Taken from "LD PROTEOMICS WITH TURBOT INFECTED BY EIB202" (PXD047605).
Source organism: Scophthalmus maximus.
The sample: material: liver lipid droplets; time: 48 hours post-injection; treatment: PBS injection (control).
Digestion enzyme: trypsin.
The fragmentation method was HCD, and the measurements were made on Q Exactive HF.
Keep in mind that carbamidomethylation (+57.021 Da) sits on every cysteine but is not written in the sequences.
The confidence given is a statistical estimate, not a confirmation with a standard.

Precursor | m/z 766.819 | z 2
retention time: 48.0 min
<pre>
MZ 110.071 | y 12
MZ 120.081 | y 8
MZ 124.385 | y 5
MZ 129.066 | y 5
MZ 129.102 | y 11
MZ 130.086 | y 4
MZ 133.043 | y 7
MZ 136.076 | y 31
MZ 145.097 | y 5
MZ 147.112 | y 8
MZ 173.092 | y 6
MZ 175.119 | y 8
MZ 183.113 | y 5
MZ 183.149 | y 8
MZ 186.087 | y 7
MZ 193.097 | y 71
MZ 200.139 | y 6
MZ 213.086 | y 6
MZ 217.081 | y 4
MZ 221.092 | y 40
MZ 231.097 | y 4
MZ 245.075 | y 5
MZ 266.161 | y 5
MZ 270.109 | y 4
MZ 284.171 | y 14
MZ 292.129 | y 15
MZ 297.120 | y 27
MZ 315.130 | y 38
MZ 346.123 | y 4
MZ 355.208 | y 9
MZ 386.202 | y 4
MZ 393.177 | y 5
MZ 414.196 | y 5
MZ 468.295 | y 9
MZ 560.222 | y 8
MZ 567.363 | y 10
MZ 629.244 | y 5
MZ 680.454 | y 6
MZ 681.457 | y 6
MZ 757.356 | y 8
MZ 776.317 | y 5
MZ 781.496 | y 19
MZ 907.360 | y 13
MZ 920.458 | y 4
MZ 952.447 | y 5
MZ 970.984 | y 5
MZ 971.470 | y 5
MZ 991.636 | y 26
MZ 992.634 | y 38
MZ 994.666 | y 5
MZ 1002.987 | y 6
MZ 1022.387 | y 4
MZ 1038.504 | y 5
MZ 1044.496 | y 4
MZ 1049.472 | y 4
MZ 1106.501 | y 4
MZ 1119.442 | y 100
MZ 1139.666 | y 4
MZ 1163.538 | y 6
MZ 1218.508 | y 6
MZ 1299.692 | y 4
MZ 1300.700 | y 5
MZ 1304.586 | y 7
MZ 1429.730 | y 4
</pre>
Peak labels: 120.08 is immonium F | 133.04 is immonium C(cam) | 136.08 is immonium Y | 175.12 is y1 | 297.12 is b3-18 | 315.13 is b3 | 386.20 is a4 | 414.20 is b4 | 560.22 is y8(2+) | 629.24 is y4 | 776.32 is y5 | 907.36 is y6 | 1022.39 is y7 | 1119.44 is y8 | 1218.51 is y9
Candidate sequences:
#1 EGQVPDMFYCMR (0.99)
Theoretical neutral mass: 1531.6258 Da; Cleavages seen: 7 of 11